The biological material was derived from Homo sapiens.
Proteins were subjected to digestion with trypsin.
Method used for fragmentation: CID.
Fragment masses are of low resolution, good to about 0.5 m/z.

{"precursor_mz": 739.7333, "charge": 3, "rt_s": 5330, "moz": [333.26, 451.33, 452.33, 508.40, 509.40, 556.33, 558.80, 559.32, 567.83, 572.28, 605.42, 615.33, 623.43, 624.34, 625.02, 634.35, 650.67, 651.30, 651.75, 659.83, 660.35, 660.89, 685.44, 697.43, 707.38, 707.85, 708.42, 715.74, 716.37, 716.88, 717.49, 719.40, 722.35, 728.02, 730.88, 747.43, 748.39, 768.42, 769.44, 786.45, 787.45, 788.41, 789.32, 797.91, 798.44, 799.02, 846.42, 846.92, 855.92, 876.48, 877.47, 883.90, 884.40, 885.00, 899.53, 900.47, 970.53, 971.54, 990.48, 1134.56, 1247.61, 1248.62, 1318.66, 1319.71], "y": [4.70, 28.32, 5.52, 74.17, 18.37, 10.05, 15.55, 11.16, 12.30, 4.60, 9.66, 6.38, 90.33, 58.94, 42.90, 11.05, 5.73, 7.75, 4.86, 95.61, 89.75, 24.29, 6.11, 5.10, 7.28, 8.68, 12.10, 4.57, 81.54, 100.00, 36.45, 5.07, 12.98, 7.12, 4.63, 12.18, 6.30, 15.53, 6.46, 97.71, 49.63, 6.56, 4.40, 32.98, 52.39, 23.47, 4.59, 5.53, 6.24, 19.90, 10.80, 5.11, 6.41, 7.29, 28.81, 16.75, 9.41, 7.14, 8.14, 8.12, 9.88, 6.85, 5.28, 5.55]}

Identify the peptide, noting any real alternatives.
{"(+304.21)-EAELENSGLALYDGK(+304.21)": "99%"}

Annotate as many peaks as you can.
- 451.33: y1+
- 452.33: y1+ 13C
- 508.40: y2+
- 509.40: y2+ 13C
- 558.80: b8-H2O++
- 567.83: b8++
- 605.42: y3-H2O+ or y9-H2O++
- 615.33: b9-H2O++
- 623.43: y3+
- 634.35: b3+
- 659.83: b10++
- 707.38: b11-H2O++
- 716.88: b11++
- 719.40: a4+
- 747.43: b4+
- 748.39: b4+ 13C
- 768.42: y4-H2O+
- 786.45: y4+
- 787.45: y4+ 13C
- 797.91: b12++
- 846.42: b13-H2O++
- 876.48: b5+
- 877.47: b5+ 13C
- 899.53: y5+
- 900.47: y5+ 13C
- 970.53: y6+
- 971.54: y6+ 13C
- 990.48: b6+
- 1134.56: b8+
- 1247.61: b9+
- 1248.62: b9+ 13C
- 1318.66: b10+

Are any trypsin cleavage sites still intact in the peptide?
The peptide contains none.

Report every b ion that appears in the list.
b3, b4, b5, b6, b8, b9, b10, b11 and b12.

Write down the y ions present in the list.
y1, y2, y3, y4, y5 and y6.

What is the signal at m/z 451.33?
m/z 451.33 corresponds to y1+, i.e. the last residue (K), charge 1+.